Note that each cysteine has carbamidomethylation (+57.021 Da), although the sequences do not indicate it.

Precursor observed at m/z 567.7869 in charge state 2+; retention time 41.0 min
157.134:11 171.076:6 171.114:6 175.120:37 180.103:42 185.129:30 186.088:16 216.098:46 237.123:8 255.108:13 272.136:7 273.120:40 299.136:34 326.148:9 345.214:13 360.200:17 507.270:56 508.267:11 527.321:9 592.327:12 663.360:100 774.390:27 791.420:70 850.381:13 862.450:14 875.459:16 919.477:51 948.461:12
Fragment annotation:
| m/z | ion |
|---|---|
| 175.12 | y1+ +R |
| 360.20 | y3+ +AN |
| 507.27 | y4+ +F |
| 663.36 | y6+ +GV |
| 791.42 | y7+ +Q |
| 862.45 | y8+ +A |
| 919.48 | y9+ +G |
| 216.10 | b2+ +TN |
| 273.12 | b3+ +G |
| 272.14 | y2-NH3+ |
| 774.39 | y7-NH3+ |
| 255.11 | b3-H2O+ |
| 326.15 | b4-H2O+ |
| 186.09 | QG internal |
Likeliest peptide: TNGAQGVFANR
P(correct): 0.99
Runners-up: none
Chemical formula: C47H75N17O16 | Calculated monoisotopic mass: 1133.5578 Da | Mass error: +1.3 ppm | Cleavages seen: 7 of 10 | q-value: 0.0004 | Source protein: ATP-grasp domain-containing protein (THAPSDRAFT_21612, B8BWX4) | Order not fixed by the main ion series: T1-N2, G6-V7, A9-N10

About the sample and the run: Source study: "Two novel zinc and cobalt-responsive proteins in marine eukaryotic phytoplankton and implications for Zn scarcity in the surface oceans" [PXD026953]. Conditions of this sample: organism: Thalassiosira pseudonana; strain: CCMP1335; material: whole cells; treatment: cobalt added (no zinc); time: log phase; medium: EDTA-buffered trace metal seawater medium. Protease used: trypsin. Data acquired on Q Exactive.